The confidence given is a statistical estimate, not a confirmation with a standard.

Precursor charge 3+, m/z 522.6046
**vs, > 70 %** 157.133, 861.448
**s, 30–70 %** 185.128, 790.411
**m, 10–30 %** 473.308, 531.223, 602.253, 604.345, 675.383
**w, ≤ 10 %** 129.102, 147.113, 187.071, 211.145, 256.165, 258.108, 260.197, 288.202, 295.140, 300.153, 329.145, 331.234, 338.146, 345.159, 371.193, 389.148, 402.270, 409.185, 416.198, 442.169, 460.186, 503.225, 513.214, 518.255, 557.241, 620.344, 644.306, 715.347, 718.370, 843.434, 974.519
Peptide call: KGAYVTPMSIDDLR, probability 70%; else TDSKTASETTAVNIK, probability 10%; else something unlisted, probability 20%
Different peptides fit this precursor.
Annotation (top candidate):
y2: 288.202
y4: 518.255
y6: 718.370
b6: 620.344
y7-H2O 2+: 416.198
Further peaks fit a co-eluting peptide: ALADAMAAAIK, charge 2, m/z 523.29; its peaks: y1 147.113, b2 185.128, b3 256.165, y2 260.197, y3 331.234, b4 371.193, y4 402.270, y5 473.308, y6 604.345, b7 644.306, y7 675.383, b8 715.347, y8 790.411, y9 861.448

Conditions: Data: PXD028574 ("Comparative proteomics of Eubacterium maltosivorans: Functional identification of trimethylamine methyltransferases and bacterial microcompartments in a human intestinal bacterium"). The sample comes from Eubacterium maltosivorans. Experimental condition: material: cells; medium: basal medium with 2.5 g/L peptone and 2.5 g/L yeast extract; time: late exponential phase. Peptides were generated by digestion with trypsin. The instrument in this experiment was Orbitrap Exploris 480; ions were fragmented by HCD.